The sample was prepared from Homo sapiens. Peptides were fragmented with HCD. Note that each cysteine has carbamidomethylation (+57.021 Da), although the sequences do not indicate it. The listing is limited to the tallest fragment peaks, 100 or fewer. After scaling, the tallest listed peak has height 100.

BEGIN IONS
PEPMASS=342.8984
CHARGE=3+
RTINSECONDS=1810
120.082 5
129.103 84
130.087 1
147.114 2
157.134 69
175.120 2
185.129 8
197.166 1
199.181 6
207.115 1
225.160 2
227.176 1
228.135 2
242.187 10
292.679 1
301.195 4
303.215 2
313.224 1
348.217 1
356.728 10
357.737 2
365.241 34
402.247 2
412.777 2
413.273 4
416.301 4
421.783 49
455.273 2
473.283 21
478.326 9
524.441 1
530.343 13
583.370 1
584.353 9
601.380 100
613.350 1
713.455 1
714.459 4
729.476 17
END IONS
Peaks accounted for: 147.114 y1, 303.215 y2, 416.301 y3, 530.343 y4, 601.380 y5, 301.195 y5^2, 729.476 y6, 365.241 y6^2, 421.783 y7^2, 478.326 y8^2, 185.129 b2, 129.103 y1-H2O, 130.087 y1-NH3, 584.353 y5-NH3, 292.679 y5-NH3^2, 356.728 y6-NH3^2, 413.273 y7-NH3^2, 157.134 a2, 199.181 internal IL-CO, 227.176 internal IL, 228.135 internal NL, 242.187 internal LK, 313.224 internal LKA, 455.273 internal ANLR
Leading candidate: AILKANLRK
Estimated probability: 0.99
Runners-up: none found
Elemental formula: C46H87N15O11
Cleavages seen: 8 of 8
Source protein: Transitional endoplasmic reticulum ATPase (VCP, P55072)
Protein positions: 655-663
Protein's organism: Homo sapiens
Observed mass: 1025.673 Da
Order not shown by the fragments: none